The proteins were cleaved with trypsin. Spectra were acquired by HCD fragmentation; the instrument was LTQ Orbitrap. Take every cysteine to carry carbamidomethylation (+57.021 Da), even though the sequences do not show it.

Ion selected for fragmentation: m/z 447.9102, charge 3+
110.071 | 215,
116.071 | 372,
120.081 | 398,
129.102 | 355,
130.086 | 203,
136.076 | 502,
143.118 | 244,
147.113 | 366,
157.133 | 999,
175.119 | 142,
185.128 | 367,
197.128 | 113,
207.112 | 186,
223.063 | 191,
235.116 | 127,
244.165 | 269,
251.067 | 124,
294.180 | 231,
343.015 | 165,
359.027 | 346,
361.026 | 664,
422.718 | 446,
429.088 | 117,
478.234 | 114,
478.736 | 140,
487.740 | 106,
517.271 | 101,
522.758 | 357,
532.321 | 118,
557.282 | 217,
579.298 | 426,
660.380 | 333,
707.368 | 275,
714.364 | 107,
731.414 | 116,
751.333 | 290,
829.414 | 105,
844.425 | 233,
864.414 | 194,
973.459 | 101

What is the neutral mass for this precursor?
1340.709 Da = 3 × (m/z − 1.00728).

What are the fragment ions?
147.113 (y1 +K), 294.180 (y2 +F), 707.368 (y6), 844.425 (y7 +H), 422.718 (y7 2+), 973.459 (y8 +E), 522.758 (y9 2+ +A), 579.298 (y10 2+ +L), 185.128 (b2 +AL), 129.102 (y1-H2O), 130.086 (y1-NH3), 478.234 (y8-H2O 2+), 157.133 (a2), 110.071 (Imm-H), 120.081 (Imm-F)

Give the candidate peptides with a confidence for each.
ALLAEHGNELFK
Confidence: high, 99%